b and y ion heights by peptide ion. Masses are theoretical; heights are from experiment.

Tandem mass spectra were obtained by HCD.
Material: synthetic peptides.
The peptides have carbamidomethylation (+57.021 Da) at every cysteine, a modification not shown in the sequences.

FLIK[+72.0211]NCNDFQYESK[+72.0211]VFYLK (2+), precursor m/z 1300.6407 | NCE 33
• 1376.710 = 31 [y10]
• 1248.651 = 60 [y9]
• 1085.588 = 42 [y8]
• 956.545 = 38 [y7]
• 688.403 = 24 [b5]
• 570.329 = 69 [y4]
• 423.260 = 37 [y3]
• 261.160 = 100 [b2]
• 260.197 = 42 [y2]
• 147.113 = 80 [y1]

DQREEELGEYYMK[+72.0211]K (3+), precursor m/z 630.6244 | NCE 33
• 1249.533 = 10 [b10]
• 1086.470 = 34 [b9]
• 990.460 = 29 [y7]
• 957.427 = 34 [b8]
• 933.439 = 15 [y6]
• 900.406 = 17 [b7]
• 804.396 = 39 [y5]
• 787.322 = 100 [b6]
• 658.279 = 14 [b5]
• 641.333 = 46 [y4]
• 478.269 = 42 [y3]
• 347.229 = 53 [y2]
• 147.113 = 38 [y1]

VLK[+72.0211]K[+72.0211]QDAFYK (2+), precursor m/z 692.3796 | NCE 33
• 1284.683 = 10 [y9]
• 1171.599 = 91 [y8]
• 1074.583 = 1 [b8]
• 971.483 = 100 [y7]
• 927.515 = 1 [b7]
• 856.477 = 2 [b6]
• 771.367 = 50 [y6]
• 643.309 = 21 [y5]
• 642.845 = 12 [y9 2+]
• 613.392 = 4 [b4]
• 586.303 = 45 [y8 2+]
• 528.282 = 28 [y4]
• 457.245 = 20 [y3]
• 428.742 = 1 [b6 2+]
• 413.276 = 35 [b3]
• 310.176 = 37 [y2]
• 213.160 = 19 [b2]
• 147.113 = 26 [y1]

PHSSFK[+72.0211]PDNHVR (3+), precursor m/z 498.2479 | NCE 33
• 1084.553 = 5 [y8]
• 937.485 = 9 [y7]
• 756.367 = 6 [b6]
• 737.369 = 100 [y6]
• 640.316 = 15 [y5]
• 556.251 = 9 [b5]
• 525.289 = 30 [y4]
• 411.246 = 9 [y3]
• 409.183 = 6 [b4]
• 369.188 = 21 [y6 2+]
• 274.187 = 10 [y2]
• 263.148 = 5 [y4 2+]
• 235.119 = 60 [b2]
• 206.127 = 5 [y3 2+]
• 175.119 = 26 [y1]

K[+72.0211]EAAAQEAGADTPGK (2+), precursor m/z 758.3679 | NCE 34
• 1315.612 = 9 [y14]
• 1215.549 = 4 [b12]
• 1186.570 = 48 [y13]
• 1115.533 = 30 [y12]
• 1044.496 = 42 [y11]
• 973.458 = 14 [y10]
• 845.400 = 28 [y9]
• 800.378 = 4 [b7]
• 716.357 = 32 [y8]
• 671.336 = 3 [b6]
• 645.320 = 30 [y7]
• 588.299 = 7 [y6]
• 543.277 = 8 [b5]
• 517.262 = 11 [y5]
• 472.240 = 18 [b4]
• 402.235 = 37 [y4]
• 401.203 = 98 [b3]
• 330.166 = 62 [b2]
• 301.187 = 100 [y3]
• 204.134 = 20 [y2]
• 147.113 = 20 [y1]

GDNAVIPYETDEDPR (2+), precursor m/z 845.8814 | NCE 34
• 1333.627 = 3 [y11]
• 1234.559 = 10 [y10]
• 1175.521 = 3 [b11]
• 1121.475 = 37 [y9]
• 1024.422 = 3 [y8]
• 732.316 = 2 [y6]
• 570.288 = 4 [b6]
• 516.241 = 2 [y4]
• 457.204 = 9 [b5]
• 387.199 = 2 [y3]
• 358.136 = 22 [b4]
• 287.099 = 9 [b3]
• 272.172 = 100 [y2]
• 175.119 = 25 [y1]

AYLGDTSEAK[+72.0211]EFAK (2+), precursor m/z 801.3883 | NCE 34
• 1367.669 = 24 [y12]
• 1254.585 = 81 [y11]
• 1237.558 = 6 [b11]
• 1197.563 = 18 [y10]
• 1108.516 = 21 [b10]
• 1082.536 = 27 [y9]
• 981.489 = 37 [y8]
• 894.457 = 20 [y7]
• 765.414 = 34 [y6]
• 694.377 = 24 [y5]
• 494.261 = 17 [y4]
• 405.213 = 3 [b4]
• 365.218 = 27 [y3]
• 348.192 = 6 [b3]
• 235.108 = 100 [b2]
• 218.150 = 17 [y2]
• 147.113 = 20 [y1]

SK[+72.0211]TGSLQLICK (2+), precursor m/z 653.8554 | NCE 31
• 1019.555 = 5 [y9]
• 918.508 = 8 [y8]
• 774.454 = 2 [y6]
• 774.399 = 4 [b7]
• 646.341 = 5 [b6]
• 533.257 = 3 [b5]
• 446.225 = 3 [b4]
• 420.228 = 1 [y3]
• 389.203 = 44 [b3]
• 387.703 = 1 [b7 2+]
• 307.143 = 1 [y2]
• 288.155 = 100 [b2]
• 147.113 = 29 [y1]

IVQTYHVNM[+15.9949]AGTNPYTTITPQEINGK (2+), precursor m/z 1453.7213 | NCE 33
• 886.463 = 26 [y8]
• 841.457 = 16 [b7]
• 785.415 = 100 [y7]
• 742.388 = 20 [b6]
• 560.304 = 14 [y5]
• 318.177 = 30 [y3]
• 213.160 = 11 [b2]
• 204.134 = 18 [y2]

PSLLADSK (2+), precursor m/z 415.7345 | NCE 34
• 733.409 = 55 [y7]
• 646.377 = 100 [y6]
• 533.293 = 38 [y5]
• 420.209 = 46 [y4]
• 411.260 = 8 [b4]
• 349.172 = 33 [y3]
• 298.176 = 25 [b3]
• 234.145 = 99 [y2]
• 185.092 = 37 [b2]
• 147.113 = 45 [y1]

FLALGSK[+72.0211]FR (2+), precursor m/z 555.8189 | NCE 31
• 963.562 = 7 [y8]
• 850.478 = 100 [y7]
• 779.441 = 35 [y6]
• 666.357 = 68 [y5]
• 609.336 = 13 [y4]
• 589.334 = 1 [b6]
• 522.303 = 5 [y3]
• 482.285 = 1 [y8 2+]
• 425.743 = 2 [y7 2+]
• 395.229 = 1 [b7 2+]
• 332.197 = 32 [b3]
• 322.187 = 6 [y2]
• 261.160 = 68 [b2]
• 175.119 = 39 [y1]